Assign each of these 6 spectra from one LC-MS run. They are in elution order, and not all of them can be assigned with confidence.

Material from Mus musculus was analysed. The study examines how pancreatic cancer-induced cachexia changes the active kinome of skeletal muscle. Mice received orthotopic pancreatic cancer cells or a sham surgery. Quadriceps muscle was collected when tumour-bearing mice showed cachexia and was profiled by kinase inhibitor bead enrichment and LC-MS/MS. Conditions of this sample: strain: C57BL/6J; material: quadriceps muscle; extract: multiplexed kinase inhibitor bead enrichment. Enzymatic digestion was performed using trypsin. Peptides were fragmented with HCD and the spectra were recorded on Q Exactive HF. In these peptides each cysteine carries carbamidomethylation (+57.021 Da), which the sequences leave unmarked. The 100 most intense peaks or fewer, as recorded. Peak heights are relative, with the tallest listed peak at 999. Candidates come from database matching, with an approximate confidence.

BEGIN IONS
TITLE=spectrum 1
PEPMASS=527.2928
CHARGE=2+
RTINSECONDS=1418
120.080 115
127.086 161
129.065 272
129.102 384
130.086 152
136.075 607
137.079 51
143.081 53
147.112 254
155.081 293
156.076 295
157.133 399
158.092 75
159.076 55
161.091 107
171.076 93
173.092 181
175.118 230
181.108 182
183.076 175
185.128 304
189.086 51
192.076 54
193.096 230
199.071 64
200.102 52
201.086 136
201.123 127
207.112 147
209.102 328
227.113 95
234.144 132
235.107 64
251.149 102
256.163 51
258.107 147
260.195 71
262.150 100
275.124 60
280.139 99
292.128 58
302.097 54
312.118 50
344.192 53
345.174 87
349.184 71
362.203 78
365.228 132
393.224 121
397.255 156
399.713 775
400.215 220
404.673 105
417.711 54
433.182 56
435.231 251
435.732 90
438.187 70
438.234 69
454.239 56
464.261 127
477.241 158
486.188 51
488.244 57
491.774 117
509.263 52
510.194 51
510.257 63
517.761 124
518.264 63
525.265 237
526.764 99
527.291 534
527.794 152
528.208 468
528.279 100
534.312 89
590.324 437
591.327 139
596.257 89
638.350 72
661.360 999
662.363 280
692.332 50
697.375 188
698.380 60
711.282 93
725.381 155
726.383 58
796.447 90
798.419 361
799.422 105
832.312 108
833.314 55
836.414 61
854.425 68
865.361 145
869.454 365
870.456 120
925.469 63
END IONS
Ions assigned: 175.118 y1, 262.150 y2, 349.184 y3, 477.241 y4, 590.324 y5, 661.360 y6, 798.419 y7, 399.713 y7++, 869.454 y8, 435.231 y8++, 491.774 y9++, 185.128 b2, 256.163 b3, 393.224 b4, 464.261 b5, 158.092 y1-NH3, 157.133 a2, 365.228 a4, 527.291 parent++, 280.139 internal AHA, 400.215 internal ALQS, 435.732 y8++ isotope, 527.794 parent++ isotope, 591.327 y5 isotope, 662.363 y6 isotope, 799.422 y7 isotope, 870.456 y8 isotope
Candidates, best first:
  ALAHALQSSR, near certain

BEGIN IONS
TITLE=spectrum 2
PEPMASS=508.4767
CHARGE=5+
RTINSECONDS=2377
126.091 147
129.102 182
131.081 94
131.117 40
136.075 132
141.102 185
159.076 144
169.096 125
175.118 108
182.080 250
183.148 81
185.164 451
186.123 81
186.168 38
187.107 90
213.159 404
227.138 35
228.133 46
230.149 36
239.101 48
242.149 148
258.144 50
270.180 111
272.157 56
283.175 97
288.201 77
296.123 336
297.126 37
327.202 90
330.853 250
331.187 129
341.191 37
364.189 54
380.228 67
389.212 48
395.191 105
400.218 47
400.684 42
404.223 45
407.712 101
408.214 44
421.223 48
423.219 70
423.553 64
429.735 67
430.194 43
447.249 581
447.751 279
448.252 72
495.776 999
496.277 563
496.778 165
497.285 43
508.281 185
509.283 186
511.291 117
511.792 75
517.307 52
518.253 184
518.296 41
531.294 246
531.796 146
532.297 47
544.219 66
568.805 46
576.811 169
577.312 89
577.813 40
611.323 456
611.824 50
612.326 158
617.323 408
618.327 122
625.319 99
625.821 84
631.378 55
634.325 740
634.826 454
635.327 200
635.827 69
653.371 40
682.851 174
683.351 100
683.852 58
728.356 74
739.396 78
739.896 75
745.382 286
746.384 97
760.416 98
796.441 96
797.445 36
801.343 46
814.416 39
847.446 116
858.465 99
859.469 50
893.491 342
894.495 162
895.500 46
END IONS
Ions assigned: 175.118 y1, 611.323 y5, 796.441 y7, 893.491 y8, 447.249 y8++, 495.776 y9++, 330.853 y9+++, 531.294 y10++, 341.191 b3, 653.371 b6, 511.291 b10++, 576.811 b11++, 634.325 b12++, 423.219 b12+++, 682.851 b13++, 739.396 b14++, 625.319 b12-H2O++, 141.102 internal AP-CO, 169.096 internal AP, 186.123 internal GK, 283.175 internal PGK, 327.202 internal KPT, 380.228 internal PPGK, 331.187 y9+++ isotope, 423.553 b12+++ isotope, 447.751 y8++ isotope, 448.252 y8++ 2nd isotope, 496.277 y9++ isotope, 496.778 y9++ 2nd isotope, 511.792 b10++ isotope, 531.796 y10++ isotope, 532.297 y10++ 2nd isotope, 577.312 b11++ isotope, 577.813 b11++ 2nd isotope, 612.326 y5 isotope, 625.821 b12-H2O++ isotope, 634.826 b12++ isotope, 635.327 b12++ 2nd isotope, 635.827 b12++ 3rd isotope, 683.351 b13++ isotope, 683.852 b13++ 2nd isotope, 739.896 b14++ isotope, 797.445 y7 isotope, 894.495 y8 isotope, 895.500 y8 2nd isotope
Candidates, best first:
  PSRPSKPTVAMDPIAPPGKPQNPR, near certain

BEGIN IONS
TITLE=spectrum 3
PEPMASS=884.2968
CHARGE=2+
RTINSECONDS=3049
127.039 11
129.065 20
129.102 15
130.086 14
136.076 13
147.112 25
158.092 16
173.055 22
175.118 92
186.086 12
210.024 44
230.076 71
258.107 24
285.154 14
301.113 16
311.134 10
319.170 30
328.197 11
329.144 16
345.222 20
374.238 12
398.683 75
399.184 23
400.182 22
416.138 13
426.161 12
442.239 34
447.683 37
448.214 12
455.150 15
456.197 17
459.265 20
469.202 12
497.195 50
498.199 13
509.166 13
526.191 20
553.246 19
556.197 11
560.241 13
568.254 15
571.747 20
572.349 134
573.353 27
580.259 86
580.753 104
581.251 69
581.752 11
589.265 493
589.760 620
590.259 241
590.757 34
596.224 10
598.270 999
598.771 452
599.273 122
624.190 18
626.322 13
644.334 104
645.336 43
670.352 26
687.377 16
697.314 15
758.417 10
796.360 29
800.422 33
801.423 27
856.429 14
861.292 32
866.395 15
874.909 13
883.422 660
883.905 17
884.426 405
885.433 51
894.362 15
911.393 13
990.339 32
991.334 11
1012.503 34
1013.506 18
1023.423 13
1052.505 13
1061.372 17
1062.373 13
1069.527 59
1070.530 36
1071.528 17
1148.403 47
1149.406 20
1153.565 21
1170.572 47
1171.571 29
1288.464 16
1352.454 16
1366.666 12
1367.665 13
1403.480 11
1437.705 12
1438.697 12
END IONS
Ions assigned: 147.112 y1, 374.238 y3, 861.292 y6, 990.339 y7, 1061.372 y8, 1148.403 y9, 1352.454 y11, 173.055 b2, 230.076 b3, 301.113 b4, 416.138 b5, 129.102 y1-H2O, 130.086 y1-NH3, 1288.464 y11-CH4SO, 1403.480 y12-CH4SO, 455.150 b6-H2O, 556.197 b7-CH4SO, 1062.373 y8 isotope, 1149.406 y9 isotope
Candidates, best first:
  DGGADGM(ox)SAECECNIK plus a calcium ion in place of two protons (+37.947 Da), site not determined, toss-up

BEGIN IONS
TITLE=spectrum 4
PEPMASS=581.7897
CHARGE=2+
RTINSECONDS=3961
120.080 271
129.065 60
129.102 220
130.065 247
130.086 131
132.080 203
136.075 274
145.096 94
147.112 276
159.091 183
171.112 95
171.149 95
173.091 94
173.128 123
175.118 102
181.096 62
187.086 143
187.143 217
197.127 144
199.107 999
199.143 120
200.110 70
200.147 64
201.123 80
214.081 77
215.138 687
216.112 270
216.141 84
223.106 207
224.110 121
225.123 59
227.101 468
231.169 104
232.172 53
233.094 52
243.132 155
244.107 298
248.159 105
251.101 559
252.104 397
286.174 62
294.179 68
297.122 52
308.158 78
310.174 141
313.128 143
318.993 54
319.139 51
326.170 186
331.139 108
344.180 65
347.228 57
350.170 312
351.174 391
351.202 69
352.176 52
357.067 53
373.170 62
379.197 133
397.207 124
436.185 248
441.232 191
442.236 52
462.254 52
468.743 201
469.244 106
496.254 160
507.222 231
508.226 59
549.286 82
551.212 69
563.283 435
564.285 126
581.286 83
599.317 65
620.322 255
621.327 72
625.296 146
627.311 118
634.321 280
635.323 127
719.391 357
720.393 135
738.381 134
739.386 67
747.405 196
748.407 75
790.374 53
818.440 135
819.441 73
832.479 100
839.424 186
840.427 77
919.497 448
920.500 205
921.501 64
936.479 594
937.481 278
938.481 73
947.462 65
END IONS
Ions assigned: 147.112 y1, 310.174 y2, 496.254 y3, 625.296 y4, 738.381 y5, 839.424 y6, 936.479 y7, 468.743 y7++, 227.101 b2, 129.102 y1-H2O, 130.086 y1-NH3, 199.107 a2, 326.170 internal TIE-H2O, 344.180 internal TIE, 441.232 internal EPTI, 627.311 internal PTIEW, 790.374 internal PTIEWY, 136.075 imm. Y, 159.091 imm. W, 200.110 a2 isotope, 442.236 internal EPTI isotope, 469.244 y7++ isotope, 739.386 y5 isotope, 840.427 y6 isotope, 937.481 y7 isotope, 938.481 y7 2nd isotope
Candidates, best first:
  PEPTIEWYK, near certain

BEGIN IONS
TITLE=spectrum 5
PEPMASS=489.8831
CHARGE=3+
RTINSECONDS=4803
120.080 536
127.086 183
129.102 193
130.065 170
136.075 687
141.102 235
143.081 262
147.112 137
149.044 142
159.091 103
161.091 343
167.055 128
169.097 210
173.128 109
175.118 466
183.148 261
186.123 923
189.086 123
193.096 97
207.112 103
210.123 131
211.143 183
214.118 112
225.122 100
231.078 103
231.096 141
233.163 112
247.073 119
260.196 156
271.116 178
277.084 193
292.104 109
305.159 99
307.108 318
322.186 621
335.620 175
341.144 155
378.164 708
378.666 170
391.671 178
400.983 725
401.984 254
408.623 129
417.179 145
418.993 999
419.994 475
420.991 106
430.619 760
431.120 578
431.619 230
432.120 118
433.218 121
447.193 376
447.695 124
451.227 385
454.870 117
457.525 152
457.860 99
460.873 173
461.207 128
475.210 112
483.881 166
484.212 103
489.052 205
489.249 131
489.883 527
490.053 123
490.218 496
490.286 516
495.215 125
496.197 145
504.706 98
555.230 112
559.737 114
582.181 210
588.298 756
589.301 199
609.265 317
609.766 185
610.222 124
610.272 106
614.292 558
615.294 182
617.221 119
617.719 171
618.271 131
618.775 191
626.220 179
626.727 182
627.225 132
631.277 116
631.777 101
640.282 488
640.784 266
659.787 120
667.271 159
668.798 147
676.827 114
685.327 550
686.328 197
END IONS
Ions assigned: 175.118 y1, 322.186 y2, 451.227 y3, 614.292 y4, 685.327 y5, 504.706 y8++, 555.230 y9++, 640.282 y11++, 460.873 y12+++, 189.086 b2, 305.159 y2-NH3, 433.218 y3-H2O, 496.197 y8-NH3++, 631.277 y11-H2O++, 161.091 a2, 483.881 parent-H2O+++, 489.883 parent+++, 120.080 imm. F, 136.075 imm. Y, 461.207 y12+++ isotope, 484.212 parent-H2O+++ isotope, 490.218 parent+++ isotope, 615.294 y4 isotope, 631.777 y11-H2O++ isotope, 640.784 y11++ isotope, 686.328 y5 isotope
Candidates, best first:
  STGLTDGIAYEFR plus a calcium ion in place of two protons (+37.947 Da), site not determined, very likely

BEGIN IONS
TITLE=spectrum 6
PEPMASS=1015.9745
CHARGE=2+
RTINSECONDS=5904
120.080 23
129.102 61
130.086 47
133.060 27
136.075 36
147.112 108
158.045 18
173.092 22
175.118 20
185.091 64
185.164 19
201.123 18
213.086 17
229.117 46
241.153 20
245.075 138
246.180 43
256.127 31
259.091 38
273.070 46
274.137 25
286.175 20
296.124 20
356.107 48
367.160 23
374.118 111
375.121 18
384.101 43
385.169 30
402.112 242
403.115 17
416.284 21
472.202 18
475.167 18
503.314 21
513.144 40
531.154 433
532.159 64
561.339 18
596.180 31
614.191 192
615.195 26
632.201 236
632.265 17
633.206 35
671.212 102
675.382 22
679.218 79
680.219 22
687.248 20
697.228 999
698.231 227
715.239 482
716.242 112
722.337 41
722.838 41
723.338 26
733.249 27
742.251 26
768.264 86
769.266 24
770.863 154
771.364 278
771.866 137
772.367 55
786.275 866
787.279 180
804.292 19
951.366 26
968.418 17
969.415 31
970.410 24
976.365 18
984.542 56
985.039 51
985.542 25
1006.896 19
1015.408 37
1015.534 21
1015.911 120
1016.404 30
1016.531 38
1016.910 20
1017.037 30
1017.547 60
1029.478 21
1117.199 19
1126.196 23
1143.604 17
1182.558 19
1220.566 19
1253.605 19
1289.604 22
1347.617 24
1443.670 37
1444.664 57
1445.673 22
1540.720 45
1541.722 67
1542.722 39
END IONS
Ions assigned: 175.118 y1, 1029.478 y8, 1289.604 y10, 1443.670 y12, 722.337 y12++, 1540.720 y13, 770.863 y13++, 229.117 b2, 385.169 b4-H2O, 472.202 b5-H2O, 201.123 a2, 120.080 imm. F, 136.075 imm. Y, 722.838 y12++ isotope, 723.338 y12++ 2nd isotope, 771.364 y13++ isotope, 771.866 y13++ 2nd isotope, 772.367 y13++ 3rd isotope, 1444.664 y12 isotope, 1445.673 y12 2nd isotope, 1541.722 y13 isotope, 1542.722 y13 2nd isotope
Candidates, best first:
  DLSSSPPGPYGQEMYVFR picked at isotope +1, likely